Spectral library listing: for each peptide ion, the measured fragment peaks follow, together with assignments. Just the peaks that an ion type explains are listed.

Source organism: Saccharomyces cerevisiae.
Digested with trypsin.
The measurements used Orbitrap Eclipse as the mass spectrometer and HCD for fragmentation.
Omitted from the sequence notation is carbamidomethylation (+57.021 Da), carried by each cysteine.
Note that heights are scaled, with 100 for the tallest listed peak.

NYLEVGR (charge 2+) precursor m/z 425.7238
-----
#1 mz 175.12 intensity 15 (y1)
#2 mz 215.11 intensity 10 (y2-NH3)
#3 mz 232.14 intensity 10 (y2)
#4 mz 250.12 intensity 67 (a2)
#5 mz 278.11 intensity 11 (b2)
#6 mz 331.21 intensity 34 (y3)
#7 mz 442.24 intensity 13 (y4-H2O)
#8 mz 460.25 intensity 59 (y4)
#9 mz 573.33 intensity 100 (y5)
-----
How sure: secure

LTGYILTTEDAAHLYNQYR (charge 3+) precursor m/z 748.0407
-----
#1 mz 175.12 intensity 15 (y1)
#2 mz 187.14 intensity 35 (a2)
#3 mz 197.13 intensity 12 (b2-H2O)
#4 mz 215.14 intensity 39 (b2)
#5 mz 254.15 intensity 23 (b3-H2O)
#6 mz 407.23 intensity 30 (a4)
#7 mz 435.22 intensity 21 (b4)
#8 mz 548.31 intensity 12 (b5)
#9 mz 740.85 intensity 28 (y12²⁺)
#10 mz 743.35 intensity 34 (y5)
#11 mz 791.37 intensity 66 (y13²⁺)
#12 mz 839.41 intensity 14 (y6-NH3)
#13 mz 847.91 intensity 86 (y14²⁺)
#14 mz 848.41 intensity 100 (y14²⁺ 13C)
#15 mz 856.43 intensity 35 (y6)
#16 mz 904.45 intensity 49 (y15²⁺)
#17 mz 993.49 intensity 48 (y7)
#18 mz 1014.49 intensity 45 (y17²⁺)
#19 mz 1064.52 intensity 18 (y8)
#20 mz 1250.58 intensity 20 (y10)
#21 mz 1581.71 intensity 19 (y13)
-----
How sure: secure

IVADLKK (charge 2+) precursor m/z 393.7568
-----
#1 mz 185.16 intensity 75 (a2)
#2 mz 213.16 intensity 17 (b2)
#3 mz 242.19 intensity 20 (int. LK)
#4 mz 257.20 intensity 8 (y2-H2O)
#5 mz 275.21 intensity 19 (y2)
#6 mz 286.14 intensity 18 (int. VAD)
#7 mz 388.29 intensity 20 (y3)
#8 mz 574.35 intensity 100 (y5)
#9 mz 673.42 intensity 48 (y6)
-----
How sure: probable